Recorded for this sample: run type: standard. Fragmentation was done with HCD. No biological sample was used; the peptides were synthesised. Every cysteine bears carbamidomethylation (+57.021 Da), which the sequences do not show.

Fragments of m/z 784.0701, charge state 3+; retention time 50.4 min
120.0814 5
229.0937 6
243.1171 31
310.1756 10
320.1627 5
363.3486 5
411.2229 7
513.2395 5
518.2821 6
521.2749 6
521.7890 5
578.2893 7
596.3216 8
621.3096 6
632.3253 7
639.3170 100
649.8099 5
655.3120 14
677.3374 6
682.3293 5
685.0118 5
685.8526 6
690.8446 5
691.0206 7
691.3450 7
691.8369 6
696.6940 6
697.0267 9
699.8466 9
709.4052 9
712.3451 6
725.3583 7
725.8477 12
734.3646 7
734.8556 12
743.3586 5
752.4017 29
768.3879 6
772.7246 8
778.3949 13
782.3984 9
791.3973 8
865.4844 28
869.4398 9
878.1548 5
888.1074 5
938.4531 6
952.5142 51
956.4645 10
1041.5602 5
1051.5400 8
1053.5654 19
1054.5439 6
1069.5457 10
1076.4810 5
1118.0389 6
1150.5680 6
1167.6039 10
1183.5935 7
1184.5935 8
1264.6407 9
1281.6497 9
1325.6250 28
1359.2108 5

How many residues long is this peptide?
It contains 20 residues.

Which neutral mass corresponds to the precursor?
Applying (m/z − 1.00728) × 3 yields 2349.188 Da.

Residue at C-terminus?
Lysine (K)

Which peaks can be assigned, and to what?
| m/z | ion |
|---|---|
| 310.1756 | y2 |
| 411.2229 | y3 |
| 639.3170 | y5 |
| 320.1627 | y5 2+ |
| 752.4017 | y6 |
| 865.4844 | y7 |
| 952.5142 | y8 |
| 1053.5654 | y9 |
| 1167.6039 | y10 |
| 1281.6497 | y11 |
| 596.3216 | b5 |
| 709.4052 | b6 |
| 869.4398 | b7 |
| 956.4645 | b8 |
| 1069.5457 | b9 |
| 1183.5935 | b10 |
| 699.8466 | b12 2+ |
| 743.3586 | b13 2+ |
| 621.3096 | y5-H2O |
| 518.2821 | y9-H2O 2+ |
| 1150.5680 | y10-NH3 |
| 632.3253 | y11-H2O 2+ |
| 938.4531 | b8-H2O |
| 1051.5400 | b9-H2O |
| 690.8446 | b12-H2O 2+ |
| 734.3646 | b13-H2O 2+ |
| 734.8556 | b13-NH3 2+ |
| 791.3973 | b14-NH3 2+ |
| 1041.5602 | a9 |
| 778.3949 | precursor-NH3 3+ |
| 229.0937 | internal NN |
| 120.0814 | immonium F |
| 691.3450 | b12-H2O 2+ 13C |
| 1184.5935 | b10 13C |

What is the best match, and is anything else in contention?
FPHTLICSLNNTSLIPMTYK
Chance of being right: 99%

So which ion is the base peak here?
At m/z 639.3170 the ion is y5, which denotes the last 5 residues (PMTYK), charge 1+.

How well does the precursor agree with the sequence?
The calculated m/z equals 784.0693; accordingly, the error equals +1.0 ppm.

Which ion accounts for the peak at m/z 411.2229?
The peak at m/z 411.2229 belongs to y3, i.e. the last 3 residues (TYK), charge 1+.